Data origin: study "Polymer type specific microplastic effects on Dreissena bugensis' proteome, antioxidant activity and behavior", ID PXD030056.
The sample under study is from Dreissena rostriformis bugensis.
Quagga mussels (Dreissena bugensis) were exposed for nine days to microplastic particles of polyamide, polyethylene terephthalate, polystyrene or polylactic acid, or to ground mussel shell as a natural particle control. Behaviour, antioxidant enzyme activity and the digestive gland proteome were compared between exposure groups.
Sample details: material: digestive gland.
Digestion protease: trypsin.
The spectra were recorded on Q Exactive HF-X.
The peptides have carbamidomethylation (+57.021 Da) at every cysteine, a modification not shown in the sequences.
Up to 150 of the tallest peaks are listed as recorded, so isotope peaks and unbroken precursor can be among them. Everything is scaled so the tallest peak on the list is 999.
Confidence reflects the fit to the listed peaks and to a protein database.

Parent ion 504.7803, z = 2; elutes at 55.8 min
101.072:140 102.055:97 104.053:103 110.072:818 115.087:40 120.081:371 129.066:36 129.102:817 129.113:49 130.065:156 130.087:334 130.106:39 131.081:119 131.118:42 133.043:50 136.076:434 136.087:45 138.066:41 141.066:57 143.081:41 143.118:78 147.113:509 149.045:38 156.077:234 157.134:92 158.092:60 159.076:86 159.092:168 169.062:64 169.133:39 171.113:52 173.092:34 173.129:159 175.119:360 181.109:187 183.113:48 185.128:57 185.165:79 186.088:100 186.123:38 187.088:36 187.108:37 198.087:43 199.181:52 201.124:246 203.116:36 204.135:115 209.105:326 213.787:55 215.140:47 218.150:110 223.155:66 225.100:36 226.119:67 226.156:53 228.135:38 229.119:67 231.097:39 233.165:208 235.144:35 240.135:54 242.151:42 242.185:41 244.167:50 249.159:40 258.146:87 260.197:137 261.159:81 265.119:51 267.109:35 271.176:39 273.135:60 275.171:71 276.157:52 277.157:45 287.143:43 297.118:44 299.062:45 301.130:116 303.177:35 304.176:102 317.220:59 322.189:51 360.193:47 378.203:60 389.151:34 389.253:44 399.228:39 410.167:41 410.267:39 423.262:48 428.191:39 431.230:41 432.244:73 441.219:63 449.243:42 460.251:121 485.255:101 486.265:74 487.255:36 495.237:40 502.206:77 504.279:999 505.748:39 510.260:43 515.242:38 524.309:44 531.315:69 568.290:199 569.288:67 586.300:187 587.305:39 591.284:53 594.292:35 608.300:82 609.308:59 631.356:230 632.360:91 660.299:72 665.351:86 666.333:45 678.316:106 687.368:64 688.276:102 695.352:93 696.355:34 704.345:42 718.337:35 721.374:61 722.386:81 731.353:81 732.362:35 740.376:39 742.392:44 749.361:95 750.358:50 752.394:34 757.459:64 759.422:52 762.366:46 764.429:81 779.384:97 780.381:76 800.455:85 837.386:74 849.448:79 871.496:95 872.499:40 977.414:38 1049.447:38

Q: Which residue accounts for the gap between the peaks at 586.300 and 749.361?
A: gap=163.061; residue=tyrosine (Y); residue mass=163.063

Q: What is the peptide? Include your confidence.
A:
1. HALYTYLK (prob. 99%)

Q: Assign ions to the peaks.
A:
147.113 → y1
260.197 → y2
423.262 → y3
524.309 → y4
687.368 → y5
800.455 → y6
871.496 → y7
209.105 → b2
322.189 → b3
485.255 → b4
586.300 → b5
749.361 → b6
129.102 → y1-H2O
130.087 → y1-NH3
242.185 → y2-H2O
304.176 → b3-H2O
568.290 → b5-H2O
731.353 → b6-H2O
181.109 → a2
360.193 → internal-LYT-H2O
378.203 → internal-LYT
449.243 → internal-ALYT
110.072 → imm. H
136.076 → imm. Y
569.288 → b5-H2O 13C
587.305 → b5 13C
732.362 → b6-H2O 13C
750.358 → b6 13C
872.499 → y7 13C

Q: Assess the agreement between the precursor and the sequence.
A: Calc. m/z 504.7793, error +2.0 ppm.

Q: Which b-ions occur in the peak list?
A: b2, b3, b4, b5 and b6.